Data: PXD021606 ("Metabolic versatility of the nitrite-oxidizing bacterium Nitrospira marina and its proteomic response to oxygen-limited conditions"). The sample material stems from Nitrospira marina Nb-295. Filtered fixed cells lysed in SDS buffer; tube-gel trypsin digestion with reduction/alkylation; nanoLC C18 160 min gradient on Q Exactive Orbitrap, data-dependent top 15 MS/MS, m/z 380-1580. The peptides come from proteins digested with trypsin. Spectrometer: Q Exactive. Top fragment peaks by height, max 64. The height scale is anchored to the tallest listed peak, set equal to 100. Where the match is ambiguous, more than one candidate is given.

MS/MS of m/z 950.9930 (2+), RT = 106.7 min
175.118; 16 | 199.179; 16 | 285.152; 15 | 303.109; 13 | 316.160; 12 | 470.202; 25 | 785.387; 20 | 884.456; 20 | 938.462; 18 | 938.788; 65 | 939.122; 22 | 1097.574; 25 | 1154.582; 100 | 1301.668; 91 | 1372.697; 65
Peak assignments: y1 +R at 175.118 | y7 at 785.387 | y8 +V at 884.456 | y11 +GGV at 1097.574 | y12 +G at 1154.582 | y13 +F at 1301.668 | y14 +A at 1372.697 | a2 at 199.179 | int. LGN at 285.152 | int. GNM at 303.109
Assignment: ILGNMAFGGGVVAAYAAYR (prob. 90%)
Modifications: none
Matched intensity: 73%
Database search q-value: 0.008
Neutral mass: 1899.971 Da
Residues the ladder does not order: I1-M5, G9-V11, A13-Y18